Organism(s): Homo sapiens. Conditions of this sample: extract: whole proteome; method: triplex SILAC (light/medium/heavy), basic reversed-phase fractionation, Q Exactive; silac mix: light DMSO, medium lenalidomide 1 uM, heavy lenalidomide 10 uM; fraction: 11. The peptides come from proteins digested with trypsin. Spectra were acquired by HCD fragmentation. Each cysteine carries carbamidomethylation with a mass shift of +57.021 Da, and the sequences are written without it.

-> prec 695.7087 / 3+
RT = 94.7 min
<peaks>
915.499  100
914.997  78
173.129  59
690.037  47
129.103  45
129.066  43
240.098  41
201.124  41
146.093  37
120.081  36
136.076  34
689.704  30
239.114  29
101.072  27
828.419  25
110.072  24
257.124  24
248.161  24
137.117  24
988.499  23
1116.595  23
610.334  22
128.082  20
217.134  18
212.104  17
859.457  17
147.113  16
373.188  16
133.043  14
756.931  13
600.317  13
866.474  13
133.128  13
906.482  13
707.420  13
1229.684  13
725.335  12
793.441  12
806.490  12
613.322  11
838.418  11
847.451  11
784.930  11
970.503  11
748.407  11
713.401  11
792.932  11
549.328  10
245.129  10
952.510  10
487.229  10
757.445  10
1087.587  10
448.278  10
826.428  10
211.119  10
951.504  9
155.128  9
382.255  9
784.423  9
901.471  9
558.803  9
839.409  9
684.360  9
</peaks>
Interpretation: QQPFQNLLKEYFTSLTK [firm]
Modified residues: none; Error: +4.8 ppm; Explained intensity: 71%; Bond coverage: 11 of 16
What each peak is:
a1 101.072
F immonium 120.081
y1-H2O 129.103
Y immonium 136.076
y1 147.113
int(SL-CO) 173.129
int(SL) 201.124
int(PF-CO) 217.134
b2-H2O 239.114
b2-NH3 240.098
int(PF) 245.129
y2 248.161
b2 257.124
int(QPF) 373.188
y4 448.278
int(PFQN) 487.229
y5 549.328
y9^2+ 558.803
int(PFQNL) 600.317
y15^3+ 610.334
prec-H2O^3+ 689.704
prec-NH3^3+ 690.037
int(PFQNLL) 713.401
b6-H2O 725.335
y13-NH3^2+ 784.423
y13-NH3^2+ isotope 784.930
y13^2+ 792.932
b7-H2O 838.418
b7-NH3 839.409
y7 859.457
y14^2+ 866.474
y15-NH3^2+ 906.482
y15^2+ 914.997
y15^2+ isotope 915.499
b8-H2O 951.504
b8-H2O isotope 952.510
y8 988.499
y9 1116.595
y10 1229.684